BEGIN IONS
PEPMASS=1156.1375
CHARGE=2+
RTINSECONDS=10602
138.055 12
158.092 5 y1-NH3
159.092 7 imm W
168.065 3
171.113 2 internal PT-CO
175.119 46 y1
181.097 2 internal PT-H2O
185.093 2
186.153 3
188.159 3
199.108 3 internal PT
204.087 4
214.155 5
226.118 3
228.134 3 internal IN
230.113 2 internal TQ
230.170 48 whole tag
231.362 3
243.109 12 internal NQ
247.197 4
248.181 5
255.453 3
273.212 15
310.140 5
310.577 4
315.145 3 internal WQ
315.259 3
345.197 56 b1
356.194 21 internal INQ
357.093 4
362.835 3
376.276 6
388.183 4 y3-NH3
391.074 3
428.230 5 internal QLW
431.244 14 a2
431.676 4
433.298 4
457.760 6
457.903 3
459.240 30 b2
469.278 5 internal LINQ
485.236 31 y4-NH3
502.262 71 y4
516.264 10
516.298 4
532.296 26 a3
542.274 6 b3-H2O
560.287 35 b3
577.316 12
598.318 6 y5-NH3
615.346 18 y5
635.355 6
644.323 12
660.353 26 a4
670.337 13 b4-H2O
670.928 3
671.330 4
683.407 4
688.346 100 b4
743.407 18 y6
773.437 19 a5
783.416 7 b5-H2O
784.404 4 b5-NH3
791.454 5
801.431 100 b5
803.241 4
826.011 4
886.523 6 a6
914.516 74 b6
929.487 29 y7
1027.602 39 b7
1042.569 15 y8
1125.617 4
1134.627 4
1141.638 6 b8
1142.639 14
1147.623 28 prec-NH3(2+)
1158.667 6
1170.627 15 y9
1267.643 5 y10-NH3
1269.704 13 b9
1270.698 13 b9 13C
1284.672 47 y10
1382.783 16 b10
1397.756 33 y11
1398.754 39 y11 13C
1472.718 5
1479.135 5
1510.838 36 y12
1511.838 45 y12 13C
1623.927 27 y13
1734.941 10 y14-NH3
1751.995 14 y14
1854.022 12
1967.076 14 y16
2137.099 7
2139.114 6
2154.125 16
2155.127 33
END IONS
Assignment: (tmt)-DNTQLLINQLWQLPTER (near certain)
Modifications: a TMT 6/10/11-plex tag on the N-terminus | Formula: C100[13C]4H168N27[15N]O31 | Theoretical neutral mass: 2310.2535 Da | Precursor error: +3.0 ppm | Bond coverage: 14 of 16 | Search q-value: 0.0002 | Protein: Ribosome biogenesis regulatory protein homolog (RRS1, Q15050) | Organism: Homo sapiens | Measured neutral mass: 2310.260 Da | Order taken from the database: P14-E16

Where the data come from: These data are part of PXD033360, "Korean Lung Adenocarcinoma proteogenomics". The sample material stems from Homo sapiens. Conditions of this sample: material: lung tissue; clinical group: never-smoker lung adenocarcinoma without EGFR or ALK alteration; extract: tryptic peptides, high-pH reversed-phase fraction, global proteome; fraction: 10. Enzyme used for proteolysis: trypsin. Recorded with HCD fragmentation (instrument: Q Exactive).